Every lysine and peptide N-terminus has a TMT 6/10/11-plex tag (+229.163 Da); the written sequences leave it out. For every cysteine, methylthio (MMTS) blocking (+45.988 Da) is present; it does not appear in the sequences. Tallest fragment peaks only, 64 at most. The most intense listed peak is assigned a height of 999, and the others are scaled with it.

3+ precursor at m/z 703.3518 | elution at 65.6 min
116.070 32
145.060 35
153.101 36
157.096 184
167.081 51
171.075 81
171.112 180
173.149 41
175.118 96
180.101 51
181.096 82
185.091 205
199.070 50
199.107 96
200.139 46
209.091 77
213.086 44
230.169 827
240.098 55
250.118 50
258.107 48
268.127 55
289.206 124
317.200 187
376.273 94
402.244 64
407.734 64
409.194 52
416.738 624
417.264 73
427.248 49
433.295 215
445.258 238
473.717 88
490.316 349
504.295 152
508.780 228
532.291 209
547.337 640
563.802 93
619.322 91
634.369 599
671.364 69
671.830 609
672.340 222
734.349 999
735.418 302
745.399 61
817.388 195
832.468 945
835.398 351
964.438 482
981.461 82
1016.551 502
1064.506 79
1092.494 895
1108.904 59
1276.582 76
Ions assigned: y1 = 376.273, y2 = 433.295, y3 = 490.316, y4 = 547.337, y5 = 634.369, y6 = 735.418, y7 = 832.468, y7^2 = 416.738, y9 = 1016.551, y9^2 = 508.780, b1 = 317.200, b2 = 445.258, b3 = 532.291, b4 = 619.322, b5 = 734.349, b6 = 835.398, b7 = 964.438, b8 = 1092.494, b10 = 1276.582, y7-18^2 = 407.734, y10-18^2 = 563.802, b2-18 = 427.248, b6-18 = 817.388, a1 = 289.206, a2 = 417.264, a3 = 504.295, a8 = 1064.506, internal SG = 145.060, internal PS-28 = 157.096, internal PS-18 = 167.081, internal PT-28 = 171.112, internal PT-18 = 181.096, internal PS = 185.091, internal PT = 199.107, internal EQ-18 = 240.098, internal EQ = 258.107, cleaved tag = 230.169
Candidate: SQSSDTEQPSPTSGGGK, probability 0.99
Calculated monoisotopic mass: 2107.0435 Da
Explained intensity: 84%
Bond coverage: 15 of 16
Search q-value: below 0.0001
Measured neutral mass: 2107.034 Da
Residues the ladder does not order: P9-S10

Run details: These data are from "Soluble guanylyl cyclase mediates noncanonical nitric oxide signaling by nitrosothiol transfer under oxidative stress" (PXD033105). Species in the dataset: Mus musculus and Rattus norvegicus. The protease used was trypsin. Acquisition was done on Q Exactive HF.